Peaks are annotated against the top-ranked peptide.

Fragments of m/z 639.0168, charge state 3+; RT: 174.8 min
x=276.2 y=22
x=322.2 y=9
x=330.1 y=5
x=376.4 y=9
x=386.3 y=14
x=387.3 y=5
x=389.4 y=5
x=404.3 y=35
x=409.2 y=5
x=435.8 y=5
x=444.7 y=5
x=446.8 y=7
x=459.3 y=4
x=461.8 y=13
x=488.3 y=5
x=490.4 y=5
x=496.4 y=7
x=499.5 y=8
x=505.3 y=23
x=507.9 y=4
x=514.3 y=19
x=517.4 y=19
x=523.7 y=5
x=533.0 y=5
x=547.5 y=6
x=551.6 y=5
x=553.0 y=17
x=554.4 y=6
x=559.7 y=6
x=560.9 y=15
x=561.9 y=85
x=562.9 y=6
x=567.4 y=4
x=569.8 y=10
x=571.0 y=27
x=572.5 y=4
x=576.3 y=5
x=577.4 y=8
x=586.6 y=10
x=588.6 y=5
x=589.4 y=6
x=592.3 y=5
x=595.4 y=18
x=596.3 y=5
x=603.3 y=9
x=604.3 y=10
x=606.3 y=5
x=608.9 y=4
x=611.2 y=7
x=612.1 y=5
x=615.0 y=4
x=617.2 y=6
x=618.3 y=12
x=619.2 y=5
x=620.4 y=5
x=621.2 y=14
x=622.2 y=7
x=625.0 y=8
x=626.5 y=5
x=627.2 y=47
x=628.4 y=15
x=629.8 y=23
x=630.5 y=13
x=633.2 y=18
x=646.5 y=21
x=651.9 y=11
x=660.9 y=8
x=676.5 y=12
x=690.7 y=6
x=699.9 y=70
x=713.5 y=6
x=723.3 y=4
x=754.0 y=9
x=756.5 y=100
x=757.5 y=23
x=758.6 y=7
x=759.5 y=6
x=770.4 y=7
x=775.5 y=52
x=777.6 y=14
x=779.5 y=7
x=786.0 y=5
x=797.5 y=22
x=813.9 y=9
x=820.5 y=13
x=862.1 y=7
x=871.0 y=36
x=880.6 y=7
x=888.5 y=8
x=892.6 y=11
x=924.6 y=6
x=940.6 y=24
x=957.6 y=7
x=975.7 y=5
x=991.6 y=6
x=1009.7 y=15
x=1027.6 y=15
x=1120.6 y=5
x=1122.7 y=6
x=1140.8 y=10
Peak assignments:
y2: 276.2
y3-H2O: 386.3
y3: 404.3
b2: 490.4
b7-H2O++: 505.3
b7++: 514.3
y4: 517.4
y9-H2O++: 560.9
b8-H2O++: 561.9
y9++: 569.8
b8++: 571.0
b3: 577.4
p-H2O+++: 633.2
y5: 646.5
b4: 676.5
b10++: 699.9
y12++: 713.5
b11++: 756.5
y6: 775.5
b5: 777.6
b12++: 820.5
b13++: 871.0
y7: 888.5
b6: 940.6
y8: 975.7
b7: 1027.6
b8-H2O: 1122.7
b8: 1140.8
Matches:
* (tmt)-IFSVTYSLEELQTR (prob. 99%)
Modified residues: a TMT 6/10/11-plex tag on the N-terminus | Formula: C84[13C]4H140N19[15N]O27 | Calculated mass: 1914.0301 Da | Mass error: -0.8 ppm | Share of listed intensity explained: 53% | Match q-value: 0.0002 | Stretches of unproven order: I1-F2

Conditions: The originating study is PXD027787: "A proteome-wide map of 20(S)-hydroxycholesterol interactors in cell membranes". The sample material stems from Mus musculus. Experimental condition: strain: NIH3T3; material: cell lysate; extract: biotinylated 20(S)-hydroxycholesterol probe pulldown; method: TMT10plex labelling, real-time search. The proteins were cleaved with trypsin. How were the ions fragmented? By CID. Low-resolution MS/MS; allow 0.5 m/z on fragment masses.